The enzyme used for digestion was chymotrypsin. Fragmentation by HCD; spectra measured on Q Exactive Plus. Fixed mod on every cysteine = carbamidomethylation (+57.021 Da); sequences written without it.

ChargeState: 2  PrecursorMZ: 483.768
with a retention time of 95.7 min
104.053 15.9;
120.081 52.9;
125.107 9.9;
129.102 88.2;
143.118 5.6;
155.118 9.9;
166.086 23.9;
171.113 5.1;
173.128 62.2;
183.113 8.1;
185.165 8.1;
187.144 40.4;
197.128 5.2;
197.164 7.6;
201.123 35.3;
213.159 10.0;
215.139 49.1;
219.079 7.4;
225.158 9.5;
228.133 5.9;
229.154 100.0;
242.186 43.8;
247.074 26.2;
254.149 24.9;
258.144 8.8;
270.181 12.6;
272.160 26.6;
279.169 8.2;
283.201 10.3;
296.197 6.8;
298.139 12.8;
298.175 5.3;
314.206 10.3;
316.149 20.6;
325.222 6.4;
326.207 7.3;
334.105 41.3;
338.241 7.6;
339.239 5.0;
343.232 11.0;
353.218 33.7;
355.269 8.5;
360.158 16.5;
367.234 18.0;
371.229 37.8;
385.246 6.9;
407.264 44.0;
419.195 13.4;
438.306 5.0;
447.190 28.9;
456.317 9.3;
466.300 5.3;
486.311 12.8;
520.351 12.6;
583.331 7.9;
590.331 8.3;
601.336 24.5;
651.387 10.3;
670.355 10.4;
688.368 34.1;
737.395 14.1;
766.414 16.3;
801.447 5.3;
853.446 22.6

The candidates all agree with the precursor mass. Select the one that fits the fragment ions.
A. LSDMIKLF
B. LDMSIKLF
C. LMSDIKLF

Answer: A
How many b and y ions does each candidate match? 12 for A, 9 for B and 8 for C.

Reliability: very strong
Explained peaks: 173.13 (a2); 120.08 (Imm-F); 407.26 (y3); 334.11 (int. SDM); 201.12 (b2); 688.37 (b6); 447.19 (b4); 166.09 (y1); 853.45 (y7); 316.15 (b3); 360.16 (int. DMI); 766.41 (y6); 104.05 (Imm-M); 419.20 (a4); 486.31 (int. MIKL); 298.14 (b3-H2O); 520.35 (y4); 670.36 (b6-H2O); 651.39 (y5); 355.27 (int. IKL); 279.17 (y2); 183.11 (b2-H2O); 801.45 (b7)